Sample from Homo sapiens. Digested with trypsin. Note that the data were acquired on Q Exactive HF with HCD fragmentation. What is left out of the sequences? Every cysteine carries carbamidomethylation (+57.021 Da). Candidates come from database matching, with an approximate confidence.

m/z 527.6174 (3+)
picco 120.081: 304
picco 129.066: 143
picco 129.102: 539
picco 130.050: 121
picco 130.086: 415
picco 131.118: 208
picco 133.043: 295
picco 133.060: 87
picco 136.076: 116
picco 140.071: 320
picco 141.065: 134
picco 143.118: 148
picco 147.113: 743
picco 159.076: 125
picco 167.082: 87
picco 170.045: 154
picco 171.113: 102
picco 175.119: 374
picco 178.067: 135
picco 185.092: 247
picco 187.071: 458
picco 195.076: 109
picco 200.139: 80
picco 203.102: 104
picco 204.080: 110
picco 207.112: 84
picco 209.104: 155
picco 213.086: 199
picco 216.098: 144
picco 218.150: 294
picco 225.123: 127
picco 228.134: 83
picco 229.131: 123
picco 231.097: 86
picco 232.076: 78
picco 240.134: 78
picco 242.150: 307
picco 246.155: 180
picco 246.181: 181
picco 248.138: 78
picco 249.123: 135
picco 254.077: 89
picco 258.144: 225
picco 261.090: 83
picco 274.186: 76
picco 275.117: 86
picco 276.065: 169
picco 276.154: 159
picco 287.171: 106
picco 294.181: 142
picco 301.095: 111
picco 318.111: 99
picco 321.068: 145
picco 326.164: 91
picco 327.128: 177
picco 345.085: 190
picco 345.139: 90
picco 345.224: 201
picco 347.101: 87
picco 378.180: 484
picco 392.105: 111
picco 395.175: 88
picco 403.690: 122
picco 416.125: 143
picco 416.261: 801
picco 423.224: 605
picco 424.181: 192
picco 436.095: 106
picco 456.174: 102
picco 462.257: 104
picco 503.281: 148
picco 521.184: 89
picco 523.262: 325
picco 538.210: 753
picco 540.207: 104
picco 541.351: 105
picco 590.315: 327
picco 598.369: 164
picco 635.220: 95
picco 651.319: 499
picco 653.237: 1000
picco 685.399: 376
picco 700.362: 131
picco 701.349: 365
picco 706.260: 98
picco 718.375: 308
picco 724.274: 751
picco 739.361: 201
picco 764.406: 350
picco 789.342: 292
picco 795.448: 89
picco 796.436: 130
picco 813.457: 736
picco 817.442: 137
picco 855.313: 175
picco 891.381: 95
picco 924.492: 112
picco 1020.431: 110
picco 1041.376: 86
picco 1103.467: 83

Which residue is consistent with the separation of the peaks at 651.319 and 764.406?
Gap 113.087: leucine or isoleucine (L/I), residue mass 113.084.

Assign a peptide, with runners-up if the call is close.
AHSQVQLVQSGAEVK
Estimated probability: 0.99

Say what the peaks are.
147.113: y1, 129.102: y1-H2O, 651.319: b6, 130.086: y1-NH3, 701.349: y7-NH3, 764.406: b7, 590.315: y6, 523.262: b5, 718.375: y7, 246.181: y2, 209.104: b2, 503.281: y5, 817.442: y8, 700.362: y7-H2O, 326.164: b6++